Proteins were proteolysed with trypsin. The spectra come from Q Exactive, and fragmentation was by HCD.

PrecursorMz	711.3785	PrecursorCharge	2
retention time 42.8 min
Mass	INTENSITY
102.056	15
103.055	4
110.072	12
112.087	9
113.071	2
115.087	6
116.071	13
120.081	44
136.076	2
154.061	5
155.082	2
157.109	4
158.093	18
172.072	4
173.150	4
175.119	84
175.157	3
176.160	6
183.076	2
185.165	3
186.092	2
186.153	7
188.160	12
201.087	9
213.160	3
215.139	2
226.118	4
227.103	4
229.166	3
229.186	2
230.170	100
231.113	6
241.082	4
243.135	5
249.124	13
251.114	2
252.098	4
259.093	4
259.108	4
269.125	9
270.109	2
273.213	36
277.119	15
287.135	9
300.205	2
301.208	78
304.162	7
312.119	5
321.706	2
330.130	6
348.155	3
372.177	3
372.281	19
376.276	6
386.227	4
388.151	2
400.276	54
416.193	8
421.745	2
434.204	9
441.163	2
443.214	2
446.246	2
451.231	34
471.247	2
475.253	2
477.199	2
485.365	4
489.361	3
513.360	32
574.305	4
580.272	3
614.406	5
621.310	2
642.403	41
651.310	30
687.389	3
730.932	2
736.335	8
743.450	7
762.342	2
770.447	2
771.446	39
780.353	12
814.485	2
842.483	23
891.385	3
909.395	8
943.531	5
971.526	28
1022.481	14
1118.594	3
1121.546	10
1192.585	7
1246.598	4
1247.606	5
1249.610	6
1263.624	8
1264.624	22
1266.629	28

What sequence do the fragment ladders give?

With m/z 711.3785 and charge 2+, the precursor has a neutral mass of 1420.742 Da.

Starting from water plus a proton (19.018), the y series reads from the C-terminus:
y1 175.119: +156.101 = R
y2 304.162: +129.043 = possibly E
y3 451.231: +147.069 = F
y4 580.272: +129.041 = E
y5 651.310: +71.038 = A
y6 780.353: +129.043 = E
y7 909.395: +129.042 = E
y8 1022.481: +113.086 = L/I
y9 1121.546: +99.065 = V
Beyond the last y ion, up to the whole peptide (MH+): 300.20 = A with the terminal +229.16

The b ions, taken from the N-terminus, build up from a proton (1.007):
b1 301.208: +300.201 = A with the terminal +229.16
b2 400.276: +99.068 = V
b3 513.360: +113.084 = L/I
b4 642.403: +129.043 = E
b5 771.446: +129.043 = E
b6 842.483: +71.037 = A
b7 971.526: +129.043 = E
b8 1118.594: +147.068 = F
Last b ion to MH+ minus water: 285.15 = a gap that fits E + R, or V + W (order open)

That gives (+229.16)-AVLEEAEF{129.043}R; these steps do not settle the rest. L is written for L/I.

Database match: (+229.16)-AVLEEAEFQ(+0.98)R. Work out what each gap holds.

129.043: Q(+0.98), 129.043 by calculation
Its calculated mass is 1420.740 Da, and the precursor gives 1420.742.

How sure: confident
Fragment ions: {"230.170": "whole tag", "175.119": "y1", "301.208": "b1", "400.276": "b2", "120.081": "imm F", "642.403": "b4", "771.446": "b5", "273.213": "a1", "451.231": "y3", "513.360": "b3", "651.310": "y5", "971.526": "b7", "842.483": "b6", "372.281": "a2", "158.093": "y1-NH3", "102.056": "imm E", "277.119": "internal EF", "1022.481": "y8", "249.124": "internal EF-CO", "780.353": "y6", "1121.546": "y9", "112.087": "imm R-NH3", "434.204": "y3-NH3", "287.135": "y2-NH3", "201.087": "internal EA", "909.395": "y7", "743.450": "a5", "304.162": "y2", "330.130": "internal EEA", "943.531": "a7", "312.119": "internal EEA-H2O", "243.135": "internal LE", "614.406": "a4", "259.093": "internal EE", "157.109": "y1-H2O", "485.365": "a3", "241.082": "internal EE-H2O", "259.108": "internal EF-H2O", "372.177": "internal LEE", "213.160": "internal VL", "185.165": "internal VL-CO", "1118.594": "b8", "348.155": "internal AEF", "580.272": "y4", "891.385": "y7-H2O", "215.139": "internal LE-CO", "443.214": "internal LEEA", "762.342": "y6-H2O", "183.076": "internal EA-H2O", "814.485": "a6", "477.199": "internal EAEF", "471.247": "internal VLEE"}